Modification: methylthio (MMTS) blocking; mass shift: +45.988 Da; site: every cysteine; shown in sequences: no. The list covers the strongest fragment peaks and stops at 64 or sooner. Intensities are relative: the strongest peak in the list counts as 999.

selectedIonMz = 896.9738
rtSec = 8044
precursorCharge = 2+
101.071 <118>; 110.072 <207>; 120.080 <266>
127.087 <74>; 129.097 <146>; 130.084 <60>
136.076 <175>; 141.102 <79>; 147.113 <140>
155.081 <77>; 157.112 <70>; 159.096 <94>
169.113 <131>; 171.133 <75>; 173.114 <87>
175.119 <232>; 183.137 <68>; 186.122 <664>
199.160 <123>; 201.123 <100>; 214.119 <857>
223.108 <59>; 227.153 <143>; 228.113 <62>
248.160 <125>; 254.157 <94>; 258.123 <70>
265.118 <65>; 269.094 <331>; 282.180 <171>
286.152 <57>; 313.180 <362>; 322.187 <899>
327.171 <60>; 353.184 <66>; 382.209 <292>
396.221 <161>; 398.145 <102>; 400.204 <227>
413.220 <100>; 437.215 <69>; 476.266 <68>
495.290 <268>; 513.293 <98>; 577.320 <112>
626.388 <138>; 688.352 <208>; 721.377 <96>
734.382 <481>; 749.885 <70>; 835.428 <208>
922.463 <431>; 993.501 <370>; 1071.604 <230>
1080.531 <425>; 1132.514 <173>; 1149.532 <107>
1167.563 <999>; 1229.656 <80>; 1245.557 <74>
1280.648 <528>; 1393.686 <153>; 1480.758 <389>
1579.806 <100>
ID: NVVSLLSSASTPSIDFR (0.99)
Theoretical neutral mass: 1791.9367 Da
Bonds covered: 12 of 16
Species: Gallus gallus
Observed mass: 1791.933 Da
Stretches of unproven order: N1-V2, S4-L5, P12-I14
What each peak is: y(1) 175.119, y(2) 322.187, y(3) 437.215, y(6) 734.382, y(7) 835.428, y(8) 922.463, y(9) 993.501, y(10) 1080.531, y(11) 1167.563, y(12) 1280.648, y(14) 1480.758, b(2) 214.119, b(6) 626.388, b(4)-H2O 382.209, b(5)-H2O 495.290, a(2) 186.122, int. SL 201.123, immonium F 120.080

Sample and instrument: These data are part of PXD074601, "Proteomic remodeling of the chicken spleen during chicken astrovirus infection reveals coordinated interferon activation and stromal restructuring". Sample from Gallus gallus. The proteins underwent trypsin digestion. The experiment used Q Exactive as its mass spectrometer.